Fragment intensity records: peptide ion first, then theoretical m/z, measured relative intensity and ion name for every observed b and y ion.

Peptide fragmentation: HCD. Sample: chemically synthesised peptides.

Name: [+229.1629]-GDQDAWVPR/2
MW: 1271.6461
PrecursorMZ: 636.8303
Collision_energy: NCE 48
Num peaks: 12
175.119 54 y1
272.172 66 y2
287.192 10 b1
371.240 7 y3
402.219 40 b2
530.277 12 b3
557.319 4 y4
628.357 22 y5
645.304 100 b4
716.341 29 b5
871.442 4 y7
902.421 3 b6

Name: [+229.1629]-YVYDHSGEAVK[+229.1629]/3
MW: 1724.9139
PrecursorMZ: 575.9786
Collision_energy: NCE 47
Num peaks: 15
376.276 82 y1
393.234 82 b1
454.229 18 b5^2
475.344 30 y2
492.302 63 b2
497.745 5 b6^2
526.256 3 b7^2
546.381 23 y3
590.777 2 b8^2
655.365 20 b3
675.424 5 y4
732.445 12 y5
770.392 100 b4
819.477 10 y6
907.451 1 b5

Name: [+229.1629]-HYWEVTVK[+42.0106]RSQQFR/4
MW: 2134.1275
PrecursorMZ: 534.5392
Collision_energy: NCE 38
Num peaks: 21
175.119 17 y1
184.118 4 b1^2
265.650 3 b2^2
322.187 3 y2
358.690 24 b3^2
367.229 84 b1
411.222 4 y6^2
423.211 32 b4^2
450.246 4 y3
496.275 16 y7^2
530.292 75 b2
545.809 27 y8^2
578.305 3 y4
596.333 100 y9^2
645.867 77 y10^2
665.337 13 y5
710.389 84 y11^2
716.372 18 b3
803.428 16 y12^2
845.414 16 b4
884.960 2 y13^2

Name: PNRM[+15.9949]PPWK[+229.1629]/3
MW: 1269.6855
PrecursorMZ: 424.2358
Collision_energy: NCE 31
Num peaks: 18
184.606 10 b3^2
212.103 3 b2
258.123 57 b4^2
306.650 25 b5^2
330.208 14 y3^2
355.176 8 b6^2
368.204 15 b3
376.276 100 y1
378.734 21 y4^2
448.216 2 b7^2
452.252 6 y5^2
515.240 28 b4
530.302 10 y6^2
562.355 75 y2
587.324 35 y7^2
612.292 2 b5
659.408 55 y3
756.461 11 y4

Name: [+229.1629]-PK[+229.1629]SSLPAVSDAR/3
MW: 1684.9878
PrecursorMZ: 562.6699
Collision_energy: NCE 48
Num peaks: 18
175.119 32 y1
246.156 100 y2
342.744 3 b2^2
361.183 2 y3
386.260 11 b3^2
429.776 24 b4^2
448.215 2 y4
486.318 16 b5^2
534.845 3 b6^2
547.283 3 y5
570.363 6 b7^2
618.321 3 y6
715.373 8 y7
771.513 2 b3
858.545 2 b4
915.489 1 y9
971.629 1 b5
1002.521 1 y10

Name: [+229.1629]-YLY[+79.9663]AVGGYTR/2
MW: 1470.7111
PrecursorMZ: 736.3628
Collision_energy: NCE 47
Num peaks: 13
175.119 100 y1
276.167 20 y2
393.234 94 b1
439.230 10 y3
496.251 17 y4
506.318 67 b2
553.273 20 y5
652.341 9 y6
723.378 13 y7
749.347 52 b3
820.384 37 b4
919.453 4 b5
976.474 4 b6

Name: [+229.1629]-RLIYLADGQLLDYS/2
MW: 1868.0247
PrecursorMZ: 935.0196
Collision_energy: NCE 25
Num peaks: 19
269.113 5 y2
386.271 1 b1
497.224 2 y4
537.829 17 b7^2
610.308 2 y5
612.439 3 b3
630.369 10 b9^2
686.911 21 b10^2
743.453 23 b11^2
775.503 2 b4
795.388 5 y7
800.967 100 b12^2
882.498 28 b13^2
888.587 3 b5
959.624 3 b6
1074.651 13 b7
1259.731 2 b9
1372.815 1 b10
1485.899 1 b11

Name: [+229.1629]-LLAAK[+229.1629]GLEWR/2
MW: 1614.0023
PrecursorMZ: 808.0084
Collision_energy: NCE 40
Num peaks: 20
175.119 53 y1
343.254 100 b1
361.198 84 y2
456.338 41 b2
478.339 6 b5^2
506.850 6 b6^2
527.375 26 b3
563.392 12 b7^2
598.413 11 b4
627.913 19 b8^2
660.346 17 y5
720.953 9 b9^2
955.670 8 b5
1012.692 11 b6
1017.604 14 y6
1088.641 21 y7
1125.776 10 b7
1159.678 25 y8
1254.819 18 b8
1272.763 39 y9

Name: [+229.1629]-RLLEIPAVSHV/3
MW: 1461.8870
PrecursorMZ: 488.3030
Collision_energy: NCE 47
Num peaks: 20
118.086 1 y1
193.639 10 b1^2
250.181 4 b2^2
255.145 26 y2
306.723 8 b3^2
342.177 8 y3
371.245 100 b4^2
386.271 10 b1
427.787 40 b5^2
441.246 1 y4
476.313 72 b6^2
499.355 3 b2
511.832 36 b7^2
561.366 2 b8^2
609.336 1 y6
612.439 7 b3
741.482 47 b4
854.566 18 b5
951.619 3 b6
1022.656 11 b7

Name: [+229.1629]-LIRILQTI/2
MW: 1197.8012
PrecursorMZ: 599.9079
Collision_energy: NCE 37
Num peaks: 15
132.102 23 y1
233.150 52 y2
343.254 29 b1
361.208 7 y3
363.265 9 b4^2
419.807 29 b5^2
456.338 19 b2
483.837 100 b6^2
534.361 70 b7^2
612.439 9 b3
725.523 3 b4
743.477 13 y6
838.608 19 b5
856.561 38 y7
966.666 22 b6

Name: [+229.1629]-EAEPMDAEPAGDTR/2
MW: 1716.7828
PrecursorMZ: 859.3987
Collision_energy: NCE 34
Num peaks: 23
175.119 7 y1
276.167 100 y2
359.213 17 b1
373.177 1 y7^2
391.194 1 y3
430.250 15 b2
448.215 2 y4
559.292 49 b3
616.305 32 y6
656.345 2 b4
745.348 2 y7
787.386 4 b5
816.385 37 y8
902.413 37 b6
931.412 3 y9
973.450 8 b7
1102.492 24 b8
1159.505 26 y11
1270.582 3 b10
1288.547 4 y12
1359.584 7 y13
1442.631 21 b12
1543.678 1 b13